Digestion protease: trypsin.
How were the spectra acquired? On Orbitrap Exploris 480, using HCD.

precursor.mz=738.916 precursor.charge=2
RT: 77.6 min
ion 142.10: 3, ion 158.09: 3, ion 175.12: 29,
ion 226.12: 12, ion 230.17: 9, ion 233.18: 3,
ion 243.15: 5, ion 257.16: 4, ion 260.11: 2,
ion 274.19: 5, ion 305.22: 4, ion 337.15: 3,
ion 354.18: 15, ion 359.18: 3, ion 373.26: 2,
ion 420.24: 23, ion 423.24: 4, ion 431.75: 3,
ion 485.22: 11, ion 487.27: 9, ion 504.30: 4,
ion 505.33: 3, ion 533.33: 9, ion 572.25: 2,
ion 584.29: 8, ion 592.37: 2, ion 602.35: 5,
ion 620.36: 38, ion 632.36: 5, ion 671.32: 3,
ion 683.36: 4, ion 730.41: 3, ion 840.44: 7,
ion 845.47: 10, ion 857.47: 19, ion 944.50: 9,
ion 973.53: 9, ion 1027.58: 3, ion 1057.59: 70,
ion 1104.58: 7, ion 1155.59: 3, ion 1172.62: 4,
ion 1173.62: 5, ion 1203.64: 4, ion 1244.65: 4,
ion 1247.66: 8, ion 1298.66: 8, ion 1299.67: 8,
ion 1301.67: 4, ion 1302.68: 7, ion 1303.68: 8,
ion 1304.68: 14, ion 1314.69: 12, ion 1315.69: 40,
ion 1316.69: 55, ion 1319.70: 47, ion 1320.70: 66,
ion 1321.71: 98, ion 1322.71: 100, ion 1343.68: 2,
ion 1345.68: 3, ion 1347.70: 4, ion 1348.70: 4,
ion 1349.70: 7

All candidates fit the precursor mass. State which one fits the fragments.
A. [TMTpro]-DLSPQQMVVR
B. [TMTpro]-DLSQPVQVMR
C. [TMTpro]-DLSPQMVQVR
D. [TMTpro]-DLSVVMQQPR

It's A: [TMTpro]-DLSPQQMVVR.

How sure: 99%
Ion assignments: y(1)-NH3 at 158.09 | y(1) at 175.12 | y(2)-NH3 at 257.16 | y(2) at 274.19 | tag ion at 305.22 | internal PQQ at 354.18 | internal QMV at 359.18 | y(3) at 373.26 | b(1) at 420.24 | internal PQQM at 485.22 | y(4)-NH3 at 487.27 | y(4) at 504.30 | a(2) at 505.33 | b(2) at 533.33 | internal PQQMV at 584.29 | a(3) at 592.37 | b(3)-H2O at 602.35 | b(3) at 620.36 | y(5) at 632.36 | internal PQQMVV at 683.36 | p-NH3^2 at 730.41 | y(7)-NH3 at 840.44 | b(5) at 845.47 | y(7) at 857.47 | y(8) at 944.50 | b(6) at 973.53 | y(9) at 1057.59 | b(7) at 1104.58 | b(8) at 1203.64